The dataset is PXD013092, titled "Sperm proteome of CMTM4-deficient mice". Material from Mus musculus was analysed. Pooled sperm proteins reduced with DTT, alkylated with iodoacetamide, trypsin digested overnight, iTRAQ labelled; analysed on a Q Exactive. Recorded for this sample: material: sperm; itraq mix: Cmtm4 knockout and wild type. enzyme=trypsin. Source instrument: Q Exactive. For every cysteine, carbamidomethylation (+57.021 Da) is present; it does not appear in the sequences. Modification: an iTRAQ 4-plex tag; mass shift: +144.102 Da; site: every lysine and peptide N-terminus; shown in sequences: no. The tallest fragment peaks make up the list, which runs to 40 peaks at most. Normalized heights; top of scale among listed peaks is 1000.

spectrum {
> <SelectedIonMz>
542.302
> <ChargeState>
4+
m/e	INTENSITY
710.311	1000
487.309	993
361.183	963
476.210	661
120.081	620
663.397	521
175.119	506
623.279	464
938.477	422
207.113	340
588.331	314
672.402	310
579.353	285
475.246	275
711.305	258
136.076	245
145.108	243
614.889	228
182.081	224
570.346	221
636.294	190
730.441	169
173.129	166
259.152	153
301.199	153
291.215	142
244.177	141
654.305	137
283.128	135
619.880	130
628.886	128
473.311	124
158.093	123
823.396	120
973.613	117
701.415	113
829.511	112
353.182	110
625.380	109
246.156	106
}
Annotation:
Imm-F	120.081
tag ion	145.108
y1-NH3	158.093
y1	175.119
b1	244.177
y3	361.183
b3	475.246
y4	476.210
b6^2	487.309
b8-H2O^2	570.346
b8^2	579.353
b4	588.331
b9-H2O^2	619.880
y5	623.279
b9^2	628.886
b10-H2O^2	663.397
b10^2	672.402
b5	701.415
y6	710.311
y7	823.396
b6	973.613
Putative peptide: VACLIKPSVSISFN(deam)GER, 99%
Molecular formula: C90[13C]6H160N24[15N]2O28S
Calculated mass: 2165.1758 Da
Share of listed intensity explained: 70%
Cleavages seen: 13 of 16
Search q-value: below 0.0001
Order not fixed by the main ion series: A2-C3, P7-S8, G15-E16